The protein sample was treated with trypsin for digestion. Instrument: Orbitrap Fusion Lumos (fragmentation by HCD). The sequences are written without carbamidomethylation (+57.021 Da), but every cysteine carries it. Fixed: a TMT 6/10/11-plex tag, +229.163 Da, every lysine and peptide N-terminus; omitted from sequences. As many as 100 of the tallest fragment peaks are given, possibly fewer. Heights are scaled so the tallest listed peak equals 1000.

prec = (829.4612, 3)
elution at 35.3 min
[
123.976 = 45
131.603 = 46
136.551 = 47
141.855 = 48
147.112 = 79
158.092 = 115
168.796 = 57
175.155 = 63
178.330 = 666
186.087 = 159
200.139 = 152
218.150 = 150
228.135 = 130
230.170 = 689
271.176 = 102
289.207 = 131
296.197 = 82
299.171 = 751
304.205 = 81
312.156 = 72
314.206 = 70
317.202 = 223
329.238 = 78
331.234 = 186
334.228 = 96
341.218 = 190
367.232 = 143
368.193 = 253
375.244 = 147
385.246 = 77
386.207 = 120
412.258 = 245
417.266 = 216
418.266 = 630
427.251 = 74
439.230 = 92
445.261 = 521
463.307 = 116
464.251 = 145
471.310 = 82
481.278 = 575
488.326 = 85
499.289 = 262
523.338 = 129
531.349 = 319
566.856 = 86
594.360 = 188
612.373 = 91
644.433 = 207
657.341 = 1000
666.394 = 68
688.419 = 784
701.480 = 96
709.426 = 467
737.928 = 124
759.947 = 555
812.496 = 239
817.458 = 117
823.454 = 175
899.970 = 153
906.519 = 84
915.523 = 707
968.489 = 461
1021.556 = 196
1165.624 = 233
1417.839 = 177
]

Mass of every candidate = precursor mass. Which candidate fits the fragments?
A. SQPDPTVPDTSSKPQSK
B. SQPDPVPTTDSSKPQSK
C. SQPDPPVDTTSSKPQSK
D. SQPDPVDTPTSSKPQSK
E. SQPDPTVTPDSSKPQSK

SQPDPVDTPTSSKPQSK, labeled D.

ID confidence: 99%
Ions assigned: 230.17 intact tag | 289.21 a1 | 312.16 internal-DPV | 317.20 b1 | 417.27 a2 | 427.25 b2-H2O | 445.26 b2 | 463.31 y2 | 523.34 y5^2+ | 566.86 y6^2+ | 657.34 b4 | 688.42 y4 | 709.43 y9^2+ | 759.95 y10^2+ | 817.46 y11^2+ | 823.45 parent-H2O^3+ | 899.97 b13^2+ | 906.52 y13-H2O^2+ | 915.52 y13^2+ | 968.49 b7 | 1021.56 y15^2+ | 1417.84 y9